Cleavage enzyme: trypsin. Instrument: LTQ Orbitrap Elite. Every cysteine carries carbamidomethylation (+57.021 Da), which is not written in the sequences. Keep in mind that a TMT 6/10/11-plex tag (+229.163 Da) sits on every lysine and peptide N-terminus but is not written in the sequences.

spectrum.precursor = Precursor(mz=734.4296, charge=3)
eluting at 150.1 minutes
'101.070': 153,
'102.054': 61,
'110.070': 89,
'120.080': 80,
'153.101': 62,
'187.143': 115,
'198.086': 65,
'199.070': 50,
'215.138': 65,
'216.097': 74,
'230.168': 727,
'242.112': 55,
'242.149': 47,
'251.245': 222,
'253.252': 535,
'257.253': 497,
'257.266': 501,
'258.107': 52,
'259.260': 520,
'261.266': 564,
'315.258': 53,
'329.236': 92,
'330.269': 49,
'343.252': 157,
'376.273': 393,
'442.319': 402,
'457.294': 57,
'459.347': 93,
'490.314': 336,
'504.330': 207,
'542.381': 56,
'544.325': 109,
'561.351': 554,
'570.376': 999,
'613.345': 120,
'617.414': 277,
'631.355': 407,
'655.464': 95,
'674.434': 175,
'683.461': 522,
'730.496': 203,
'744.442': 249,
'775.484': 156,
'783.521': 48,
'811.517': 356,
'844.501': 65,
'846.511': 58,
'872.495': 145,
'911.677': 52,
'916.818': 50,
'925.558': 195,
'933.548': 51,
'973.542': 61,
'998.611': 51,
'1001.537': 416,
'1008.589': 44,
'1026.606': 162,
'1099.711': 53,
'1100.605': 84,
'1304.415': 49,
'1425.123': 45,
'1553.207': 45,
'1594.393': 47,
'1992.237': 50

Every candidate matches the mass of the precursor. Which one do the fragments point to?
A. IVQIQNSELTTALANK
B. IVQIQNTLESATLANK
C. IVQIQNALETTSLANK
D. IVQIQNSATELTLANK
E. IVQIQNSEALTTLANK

The answer is B, IVQIQNTLESATLANK. The number of matched b and y ions is 11 for A, 14 for B, 10 for C, 11 for D and 11 for E.

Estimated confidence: secure, 99%
Ions assigned:
m/z 570.376: b3
m/z 230.168: intact tag
m/z 561.351: y3
m/z 683.461: b4
m/z 442.319: b2
m/z 376.273: y1
m/z 811.517: b5
m/z 490.314: y2
m/z 925.558: b6
m/z 674.434: y4
m/z 1026.606: b7
m/z 343.252: b1
m/z 775.484: y5
m/z 101.070: imm. Q
m/z 544.325: y3-NH3
m/z 655.464: a4
m/z 102.054: imm. E
m/z 846.511: y6
m/z 542.381: a3
m/z 315.258: a1
m/z 933.548: y7
m/z 998.611: a7
m/z 783.521: a5
m/z 1008.589: b7-H2O